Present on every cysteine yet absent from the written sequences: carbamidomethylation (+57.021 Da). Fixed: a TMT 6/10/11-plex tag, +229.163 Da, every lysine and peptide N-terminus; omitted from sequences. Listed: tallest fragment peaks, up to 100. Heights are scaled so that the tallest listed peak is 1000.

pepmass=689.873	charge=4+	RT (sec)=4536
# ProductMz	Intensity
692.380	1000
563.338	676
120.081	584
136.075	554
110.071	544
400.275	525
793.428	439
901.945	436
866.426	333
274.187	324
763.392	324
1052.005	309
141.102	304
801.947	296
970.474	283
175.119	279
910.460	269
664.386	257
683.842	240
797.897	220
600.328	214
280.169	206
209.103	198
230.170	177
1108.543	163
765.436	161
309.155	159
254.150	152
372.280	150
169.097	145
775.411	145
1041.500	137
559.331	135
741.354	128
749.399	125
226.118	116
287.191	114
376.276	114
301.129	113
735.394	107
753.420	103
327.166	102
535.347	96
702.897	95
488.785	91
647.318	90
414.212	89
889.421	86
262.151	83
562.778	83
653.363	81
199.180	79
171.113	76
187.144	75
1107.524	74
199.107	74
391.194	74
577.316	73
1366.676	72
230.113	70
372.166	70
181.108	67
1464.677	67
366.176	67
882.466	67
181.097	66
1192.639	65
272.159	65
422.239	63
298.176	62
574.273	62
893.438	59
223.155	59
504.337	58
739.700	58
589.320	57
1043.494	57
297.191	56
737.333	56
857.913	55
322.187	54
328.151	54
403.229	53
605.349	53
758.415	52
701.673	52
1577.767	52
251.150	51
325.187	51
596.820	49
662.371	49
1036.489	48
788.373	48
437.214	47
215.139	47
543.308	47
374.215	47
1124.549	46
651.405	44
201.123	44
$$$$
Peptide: NQAGYFMLPTVITDIKDESR
Probability: 99%
Lower-ranked matches: none close
Monoisotopic mass: 2755.4620 Da | Backbone bonds with an ion: 14 of 19 | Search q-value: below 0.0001 | Residues whose order the peaks leave open: N1-A3, T13-D14, I15-D17
Ions assigned: {"175.119": "y1", "262.151": "y2", "391.194": "y3", "488.785": "y6^2", "1192.639": "y8", "596.820": "y8^2", "653.363": "y9^2", "702.897": "y10^2", "753.420": "y11^2", "801.947": "y12^2", "543.308": "b3", "600.328": "b4", "763.392": "b5", "910.460": "b6", "1041.500": "b7", "793.428": "y12-17^2", "893.438": "b6-17", "735.394": "a5", "882.466": "a6", "298.176": "internal-PTV", "120.081": "imm F", "136.075": "imm Y", "230.170": "tag ion"}
Likely interfering peptide: GIYETPAGTILYHAHLDIEAFTMDREVR (5+), giving y2 274.187, b2 400.275, y3 403.229, y4 559.331, b3 563.338, b4 692.380, y9 1124.549, y11 1366.676

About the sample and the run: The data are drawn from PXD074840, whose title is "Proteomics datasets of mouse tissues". Sample species: Mus musculus. Sample details: strain: C57BL/6N; sex: male and female mixed in TMT set. Protease: trypsin. The peptide ions were fragmented by HCD; the mass spectrometer was Orbitrap Exploris 240.